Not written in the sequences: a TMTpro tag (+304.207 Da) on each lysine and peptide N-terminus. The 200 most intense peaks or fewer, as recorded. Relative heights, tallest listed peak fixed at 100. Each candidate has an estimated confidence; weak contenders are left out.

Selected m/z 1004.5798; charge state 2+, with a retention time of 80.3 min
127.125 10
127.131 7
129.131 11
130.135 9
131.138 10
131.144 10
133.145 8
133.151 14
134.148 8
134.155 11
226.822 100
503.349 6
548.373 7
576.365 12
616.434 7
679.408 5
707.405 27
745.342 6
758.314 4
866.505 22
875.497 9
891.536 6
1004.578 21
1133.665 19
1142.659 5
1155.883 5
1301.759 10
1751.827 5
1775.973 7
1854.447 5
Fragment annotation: 866.505 -> y5; 1133.665 -> y8; 1301.759 -> y10; 576.365 -> b3; 707.405 -> b4; 875.497 -> b6; 1142.659 -> b9; 548.373 -> a3; 1004.578 -> precursor^2; 127.125 -> tag reporter; 127.131 -> tag reporter; 129.131 -> tag reporter; 130.135 -> tag reporter; 131.138 -> tag reporter; 131.144 -> tag reporter; 133.145 -> tag reporter; 133.151 -> tag reporter; 134.148 -> tag reporter; 134.155 -> tag reporter
What it could be:
1) TGLMPAPGLPNGFK (90%)
Formula: C80[13C]14H152N18[15N]4O23S
Source protein: Tol-Pal system protein TolB (tolB, Q6MRB2)
Position in protein: 94-107
Taxon: Bdellovibrio bacteriovorus
Residues the ladder does not order: T1-L3, P5-A6, P7-L9, P10-K14

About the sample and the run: Origin (species): Bdellovibrio bacteriovorus HD100. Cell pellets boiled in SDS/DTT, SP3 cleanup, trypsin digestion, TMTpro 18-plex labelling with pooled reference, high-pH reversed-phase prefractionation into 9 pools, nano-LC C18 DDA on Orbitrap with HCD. Proteolysis: trypsin. The data come from Orbitrap Fusion Lumos.